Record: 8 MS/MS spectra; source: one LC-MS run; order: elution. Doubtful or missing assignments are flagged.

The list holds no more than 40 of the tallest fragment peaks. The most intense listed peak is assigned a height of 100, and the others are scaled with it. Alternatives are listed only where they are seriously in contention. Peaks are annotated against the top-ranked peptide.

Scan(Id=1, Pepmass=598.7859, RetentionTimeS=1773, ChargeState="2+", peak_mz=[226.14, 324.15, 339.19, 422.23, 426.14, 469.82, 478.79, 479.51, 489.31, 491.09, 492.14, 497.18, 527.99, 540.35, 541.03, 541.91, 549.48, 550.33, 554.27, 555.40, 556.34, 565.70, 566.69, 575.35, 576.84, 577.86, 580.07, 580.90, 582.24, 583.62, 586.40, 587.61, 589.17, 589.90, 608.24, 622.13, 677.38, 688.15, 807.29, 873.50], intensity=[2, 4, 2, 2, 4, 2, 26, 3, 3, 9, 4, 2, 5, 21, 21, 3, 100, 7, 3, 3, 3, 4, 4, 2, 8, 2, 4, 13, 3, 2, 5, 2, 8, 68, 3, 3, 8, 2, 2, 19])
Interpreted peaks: 491.09 [y_4]; 677.38 [y_6]; 339.19 [y_6²⁺]; 873.50 [y_8]; 324.15 [b_3]; 807.29 [b_8]; 478.79 [y_9-H3PO4²⁺]; 226.14 [b_3-H3PO4]; 422.23 [b_5-H3PO4]; 589.17 [b_6-H2O]; 608.24 [b_7-H3PO4]; 549.48 [parent-H3PO4²⁺]; 589.90 [parent-H2O²⁺]; 492.14 [y_4 M+1]
Best hit: AAT(ph)PVSVTSQR (prob. 85%)
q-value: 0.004
Residues whose order the peaks leave open: A1-T3, P4-V5, S6-V7, S9-R11

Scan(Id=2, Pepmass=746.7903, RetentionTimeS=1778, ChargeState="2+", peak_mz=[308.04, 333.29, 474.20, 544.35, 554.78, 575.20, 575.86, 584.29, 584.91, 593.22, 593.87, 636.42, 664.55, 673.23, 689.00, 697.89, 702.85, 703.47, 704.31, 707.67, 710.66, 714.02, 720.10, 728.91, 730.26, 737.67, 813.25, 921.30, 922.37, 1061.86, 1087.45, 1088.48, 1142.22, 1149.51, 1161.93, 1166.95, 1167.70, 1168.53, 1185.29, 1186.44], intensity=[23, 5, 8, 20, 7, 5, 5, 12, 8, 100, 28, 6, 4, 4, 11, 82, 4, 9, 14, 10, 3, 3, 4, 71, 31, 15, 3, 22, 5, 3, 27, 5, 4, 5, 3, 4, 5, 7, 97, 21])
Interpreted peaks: 333.29 [y_3]; 636.42 [y_6]; 921.30 [y_9]; 1185.29 [y_11]; 593.22 [y_11²⁺]; 673.23 [y_12²⁺]; 308.04 [b_2]; 1087.45 [y_11-H3PO4]; 1168.53 [y_11-NH3]; 584.29 [y_11-H2O²⁺]; 474.20 [b_4-H3PO4]; 544.35 [y_11-H3PO4²⁺ or a_4]; 697.89 [parent-H3PO4²⁺]; 737.67 [parent-H2O²⁺]; 922.37 [y_9 M+1]; 1186.44 [y_11 M+1]
Best hit: FC(cam)PS(ph)PSTSSEGTR (prob. 90%)
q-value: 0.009
Residues whose order the peaks leave open: P3-S4, P5-T7, S8-E10, G11-R13

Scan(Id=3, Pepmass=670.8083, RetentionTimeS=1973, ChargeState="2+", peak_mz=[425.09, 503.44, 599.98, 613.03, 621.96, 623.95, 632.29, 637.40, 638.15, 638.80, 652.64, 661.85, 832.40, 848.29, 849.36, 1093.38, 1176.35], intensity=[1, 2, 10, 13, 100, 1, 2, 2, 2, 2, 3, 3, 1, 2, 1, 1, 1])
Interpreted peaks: 848.29 [y_7]; 1093.38 [b_9]; 1176.35 [b_10-H2O]; 621.96 [parent-H3PO4²⁺]; 661.85 [parent-H2O²⁺]; 849.36 [y_7 M+1]
Best hit: (pyro)-QTS(ph)IETDRVTK (prob. 25%); else (pyro)-QT(ph)SIETDRVTK (prob. 20%)
The peaks do not settle the modification site.

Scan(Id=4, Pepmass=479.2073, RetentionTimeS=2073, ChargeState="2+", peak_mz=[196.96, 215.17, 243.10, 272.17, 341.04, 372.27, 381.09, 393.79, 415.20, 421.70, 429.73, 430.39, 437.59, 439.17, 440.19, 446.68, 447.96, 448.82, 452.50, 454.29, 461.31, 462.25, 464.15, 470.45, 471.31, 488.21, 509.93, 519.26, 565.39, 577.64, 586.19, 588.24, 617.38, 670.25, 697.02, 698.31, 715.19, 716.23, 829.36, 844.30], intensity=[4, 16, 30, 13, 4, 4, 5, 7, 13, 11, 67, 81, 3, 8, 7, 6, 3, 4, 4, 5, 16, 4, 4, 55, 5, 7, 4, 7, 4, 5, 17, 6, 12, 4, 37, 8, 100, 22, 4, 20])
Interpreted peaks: 272.17 [y_2]; 439.17 [y_3]; 586.19 [y_4]; 715.19 [y_5]; 844.30 [y_6]; 243.10 [b_2]; 372.27 [b_3]; 519.26 [b_4]; 341.04 [y_3-H3PO4]; 488.21 [y_4-H3PO4]; 617.38 [y_5-H3PO4]; 698.31 [y_5-NH3]; 588.24 [b_5-H3PO4]; 215.17 [a_2]; 430.39 [parent-H3PO4²⁺]; 470.45 [parent-H2O²⁺]; 716.23 [y_5 M+1]
Best hit: IEEFS(ph)PR (prob. 85%); else LEEFS(ph)PR (prob. 5%)
Mass alone cannot separate the I and L versions.
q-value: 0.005
Residues whose order the peaks leave open: P6-R7

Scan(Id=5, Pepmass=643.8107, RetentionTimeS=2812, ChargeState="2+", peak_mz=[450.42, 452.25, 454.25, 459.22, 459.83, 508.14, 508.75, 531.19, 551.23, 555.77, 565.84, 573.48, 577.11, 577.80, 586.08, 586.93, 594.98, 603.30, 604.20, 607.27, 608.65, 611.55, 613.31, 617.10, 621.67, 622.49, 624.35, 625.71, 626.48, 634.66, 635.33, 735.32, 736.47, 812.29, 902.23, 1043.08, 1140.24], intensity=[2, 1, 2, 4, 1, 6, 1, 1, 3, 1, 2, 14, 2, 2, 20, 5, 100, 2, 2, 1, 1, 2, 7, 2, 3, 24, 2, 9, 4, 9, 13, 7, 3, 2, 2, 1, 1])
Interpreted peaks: 635.33 [y_5]; 551.23 [b_4]; 902.23 [b_7]; 594.98 [parent-H3PO4²⁺]; 634.66 [parent-H2O²⁺]
Best hit: (ac)-DLT(ph)VTHITHK (prob. 65%)

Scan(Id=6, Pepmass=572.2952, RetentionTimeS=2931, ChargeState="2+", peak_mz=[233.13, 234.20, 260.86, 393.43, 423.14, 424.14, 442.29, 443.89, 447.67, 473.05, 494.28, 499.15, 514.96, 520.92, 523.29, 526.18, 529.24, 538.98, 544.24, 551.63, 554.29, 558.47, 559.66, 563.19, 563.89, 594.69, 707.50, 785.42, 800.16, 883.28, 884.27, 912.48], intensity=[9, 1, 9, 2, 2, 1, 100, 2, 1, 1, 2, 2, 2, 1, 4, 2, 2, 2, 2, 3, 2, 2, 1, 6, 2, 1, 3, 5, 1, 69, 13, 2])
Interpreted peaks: 423.14 [y_3]; 883.28 [y_7]; 442.29 [y_7²⁺]; 260.86 [b_2]; 785.42 [y_7-H3PO4]; 233.13 [a_2]; 563.19 [parent-H2O²⁺]
Best hit: FLPS(ph)PVYLK (prob. 75%)

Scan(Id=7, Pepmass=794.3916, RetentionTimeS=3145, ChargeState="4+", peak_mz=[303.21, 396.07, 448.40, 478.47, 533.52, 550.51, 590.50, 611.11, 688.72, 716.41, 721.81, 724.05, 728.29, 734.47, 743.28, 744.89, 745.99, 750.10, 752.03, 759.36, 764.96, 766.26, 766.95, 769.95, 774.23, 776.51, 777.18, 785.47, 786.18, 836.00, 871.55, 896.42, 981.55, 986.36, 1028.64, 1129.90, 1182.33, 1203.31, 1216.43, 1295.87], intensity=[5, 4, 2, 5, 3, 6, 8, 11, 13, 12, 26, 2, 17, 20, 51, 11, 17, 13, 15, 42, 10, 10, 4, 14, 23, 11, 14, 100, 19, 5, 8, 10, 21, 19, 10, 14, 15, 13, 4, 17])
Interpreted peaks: no ion series assigned
Best hit: unassigned

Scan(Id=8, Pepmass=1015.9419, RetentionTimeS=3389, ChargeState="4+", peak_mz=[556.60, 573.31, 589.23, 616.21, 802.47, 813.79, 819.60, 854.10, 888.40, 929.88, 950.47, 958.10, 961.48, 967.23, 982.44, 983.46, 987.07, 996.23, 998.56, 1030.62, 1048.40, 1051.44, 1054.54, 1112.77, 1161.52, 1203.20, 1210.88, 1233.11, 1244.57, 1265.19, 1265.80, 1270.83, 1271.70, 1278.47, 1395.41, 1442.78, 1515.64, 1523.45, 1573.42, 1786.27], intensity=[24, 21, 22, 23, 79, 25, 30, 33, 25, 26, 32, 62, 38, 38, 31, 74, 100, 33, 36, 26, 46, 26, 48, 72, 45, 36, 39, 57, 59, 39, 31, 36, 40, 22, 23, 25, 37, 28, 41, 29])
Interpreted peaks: no ion series assigned
Best hit: no peptide assigned

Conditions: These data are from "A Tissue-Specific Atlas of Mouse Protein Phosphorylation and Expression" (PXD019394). organism=Mus musculus. Proteins were subjected to digestion with trypsin. Mass spectrometer: LTQ Orbitrap. Fragmentation method: CID. Expect fragment mass errors of up to 0.5 m/z.